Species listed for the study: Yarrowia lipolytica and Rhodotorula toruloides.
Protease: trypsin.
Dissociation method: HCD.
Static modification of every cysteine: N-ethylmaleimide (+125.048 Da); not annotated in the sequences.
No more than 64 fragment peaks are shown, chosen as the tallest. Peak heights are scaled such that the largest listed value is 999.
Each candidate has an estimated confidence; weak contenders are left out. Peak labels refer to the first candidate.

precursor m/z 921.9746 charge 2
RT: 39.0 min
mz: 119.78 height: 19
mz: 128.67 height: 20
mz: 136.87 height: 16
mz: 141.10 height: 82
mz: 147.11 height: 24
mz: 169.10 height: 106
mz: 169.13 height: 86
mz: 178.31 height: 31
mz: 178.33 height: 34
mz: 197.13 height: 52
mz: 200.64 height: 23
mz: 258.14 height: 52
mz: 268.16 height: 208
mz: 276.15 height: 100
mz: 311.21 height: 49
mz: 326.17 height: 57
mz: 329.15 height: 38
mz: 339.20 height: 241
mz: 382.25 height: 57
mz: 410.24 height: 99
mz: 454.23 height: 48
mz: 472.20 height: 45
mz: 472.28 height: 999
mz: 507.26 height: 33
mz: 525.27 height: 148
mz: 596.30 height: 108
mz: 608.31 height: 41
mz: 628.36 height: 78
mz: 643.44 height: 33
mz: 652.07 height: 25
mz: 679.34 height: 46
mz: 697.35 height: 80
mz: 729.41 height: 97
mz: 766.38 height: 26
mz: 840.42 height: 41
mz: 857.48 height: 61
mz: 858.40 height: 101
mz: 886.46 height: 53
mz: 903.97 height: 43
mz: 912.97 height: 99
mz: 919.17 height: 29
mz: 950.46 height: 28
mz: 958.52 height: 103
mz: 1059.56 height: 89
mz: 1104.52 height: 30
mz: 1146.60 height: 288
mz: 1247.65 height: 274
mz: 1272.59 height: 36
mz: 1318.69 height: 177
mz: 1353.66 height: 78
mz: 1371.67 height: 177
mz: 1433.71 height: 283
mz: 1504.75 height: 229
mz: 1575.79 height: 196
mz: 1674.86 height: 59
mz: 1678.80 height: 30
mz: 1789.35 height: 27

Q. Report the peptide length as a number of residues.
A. A total of 19 residues.

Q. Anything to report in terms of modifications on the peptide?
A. None to report.

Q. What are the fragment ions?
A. y(1) +K = 147.11 | y(2) +E = 276.15 | y(4) +PV = 472.28 | y(6) +GV = 628.36 | y(7) +T = 729.41 | y(8) +Q = 857.48 | y(9) +T = 958.52 | y(10) +T = 1059.56 | y(11) +S = 1146.60 | y(12) +T = 1247.65 | y(13) +A = 1318.69 | y(14) +D = 1433.71 | y(15) +A = 1504.75 | y(16) +A = 1575.79 | y(17) +V = 1674.86 | y(18)^2+ +P = 886.46 | b(2) +AP = 169.10 | b(3) +V = 268.16 | b(4) +A = 339.20 | b(5) +A = 410.24 | b(6) +D = 525.27 | b(7) +A = 596.30 | b(8) +T = 697.35 | b(15) = 1371.67 | y(2)-18 = 258.14 | b(6)-18 = 507.26 | b(8)-18 = 679.34 | b(9)-18 = 766.38 | b(15)-18 = 1353.66 | a(2) = 141.10 | a(4) = 311.21 | a(5) = 382.25 | p-18^2+ = 912.97 | PV-28 internal = 169.13 | PV internal = 197.13 | PVE internal = 326.17 | AADA internal = 329.15 | PVAAD internal = 454.23

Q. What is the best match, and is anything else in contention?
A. APVAADATSTTQTGVPVEK [0.99]

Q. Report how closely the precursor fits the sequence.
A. Using the theoretical m/z of 921.9758, one obtains an error of -1.3 ppm.

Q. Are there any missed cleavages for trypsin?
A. No missed sites.